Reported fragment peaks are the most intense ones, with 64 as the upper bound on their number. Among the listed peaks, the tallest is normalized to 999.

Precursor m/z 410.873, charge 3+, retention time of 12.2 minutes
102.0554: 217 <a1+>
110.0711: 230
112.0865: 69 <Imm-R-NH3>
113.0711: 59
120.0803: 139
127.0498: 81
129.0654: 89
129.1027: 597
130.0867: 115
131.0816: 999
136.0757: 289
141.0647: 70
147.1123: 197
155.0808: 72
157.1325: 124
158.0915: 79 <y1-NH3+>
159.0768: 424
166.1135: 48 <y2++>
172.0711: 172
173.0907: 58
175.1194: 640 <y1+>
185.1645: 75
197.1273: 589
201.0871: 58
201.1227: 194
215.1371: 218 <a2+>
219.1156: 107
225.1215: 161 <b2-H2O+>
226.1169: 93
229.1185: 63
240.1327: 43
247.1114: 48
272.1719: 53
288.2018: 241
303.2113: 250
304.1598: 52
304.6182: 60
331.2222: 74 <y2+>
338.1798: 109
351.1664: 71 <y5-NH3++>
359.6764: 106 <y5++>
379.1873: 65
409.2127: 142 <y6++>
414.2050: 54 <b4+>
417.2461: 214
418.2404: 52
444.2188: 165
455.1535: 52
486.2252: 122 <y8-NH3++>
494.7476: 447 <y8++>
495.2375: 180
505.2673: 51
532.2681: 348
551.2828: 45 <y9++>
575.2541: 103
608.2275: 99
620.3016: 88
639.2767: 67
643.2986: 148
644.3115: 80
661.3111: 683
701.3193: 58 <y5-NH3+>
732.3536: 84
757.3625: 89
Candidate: ELGNVEEERR
ID confidence: 0.99
Share of listed intensity explained: 23%
Bonds covered: 6 of 9
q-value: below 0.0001
Observed mass: 1229.597 Da
Order not fixed by the main ion series: G3-N4

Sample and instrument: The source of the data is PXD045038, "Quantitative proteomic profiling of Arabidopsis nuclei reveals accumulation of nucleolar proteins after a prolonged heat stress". Sample origin: Arabidopsis thaliana. Recorded for this sample: strain: Col-0; material: seedling nuclei; time: 15-day-old seedlings; medium: MS medium with 1% sucrose; extract: nuclear protein extract. The proteins had been digested by trypsin. These spectra were measured on Q Exactive Plus.